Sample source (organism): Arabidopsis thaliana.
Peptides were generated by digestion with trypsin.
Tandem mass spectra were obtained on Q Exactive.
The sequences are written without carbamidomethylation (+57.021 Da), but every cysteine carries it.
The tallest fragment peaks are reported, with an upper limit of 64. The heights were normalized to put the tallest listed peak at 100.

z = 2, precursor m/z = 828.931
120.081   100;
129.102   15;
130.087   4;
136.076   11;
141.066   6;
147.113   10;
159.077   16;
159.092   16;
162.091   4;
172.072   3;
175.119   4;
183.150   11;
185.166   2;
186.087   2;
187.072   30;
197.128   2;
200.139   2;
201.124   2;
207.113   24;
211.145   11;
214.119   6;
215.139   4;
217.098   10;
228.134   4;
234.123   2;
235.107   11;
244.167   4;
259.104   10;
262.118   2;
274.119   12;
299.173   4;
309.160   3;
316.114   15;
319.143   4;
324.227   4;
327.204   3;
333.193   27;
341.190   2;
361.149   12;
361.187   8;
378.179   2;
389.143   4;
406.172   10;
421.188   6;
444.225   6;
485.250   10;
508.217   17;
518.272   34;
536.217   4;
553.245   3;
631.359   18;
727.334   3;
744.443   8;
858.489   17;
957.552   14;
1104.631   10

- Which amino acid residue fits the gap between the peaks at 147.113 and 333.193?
  The gap comes to 186.080. The residue that fits is tryptophan (W), residue mass 186.079.

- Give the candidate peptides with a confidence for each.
  FSGNFFVNLLGQWK
Conf.: 99%
Competing matches: -

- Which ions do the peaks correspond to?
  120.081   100 imm F;
129.102   15 y1-H2O;
130.087   4 y1-NH3;
136.076   11 unknown;
141.066   6 unknown;
147.113   10 y1;
159.077   16 unknown;
159.092   16 imm W;
162.091   4 unknown;
172.072   3 internal-GN;
175.119   4 unknown;
183.150   11 unknown;
185.166   2 unknown;
186.087   2 internal-GQ;
187.072   30 unknown;
197.128   2 unknown;
200.139   2 internal-NL-CO;
201.124   2 unknown;
207.113   24 a2;
211.145   11 unknown;
214.119   6 internal-VN;
215.139   4 unknown;
217.098   10 b2-H2O;
228.134   4 internal-NL;
234.123   2 internal-NF-CO;
235.107   11 b2;
244.167   4 unknown;
259.104   10 internal-SGN;
262.118   2 internal-NF;
274.119   12 b3-H2O;
299.173   4 internal-LGQ;
309.160   3 unknown;
316.114   15 unknown;
319.143   4 internal-GNF;
324.227   4 unknown;
327.204   3 internal-VNL;
333.193   27 y2;
341.190   2 unknown;
361.149   12 unknown;
361.187   8 internal-FVN;
378.179   2 a4;
389.143   4 b4-NH3;
406.172   10 b4;
421.188   6 unknown;
444.225   6 y3-NH3;
485.250   10 internal-LGQW;
508.217   17 unknown;
518.272   34 y4;
536.217   4 b5-NH3;
553.245   3 b5;
631.359   18 y5;
727.334   3 unknown;
744.443   8 y6;
858.489   17 y7;
957.552   14 y8;
1104.631   10 y9

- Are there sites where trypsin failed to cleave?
  Zero missed sites.

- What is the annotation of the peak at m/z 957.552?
  The peak at m/z 957.552 belongs to y8, i.e. the last 8 residues (VNLLGQWK), charge 1+.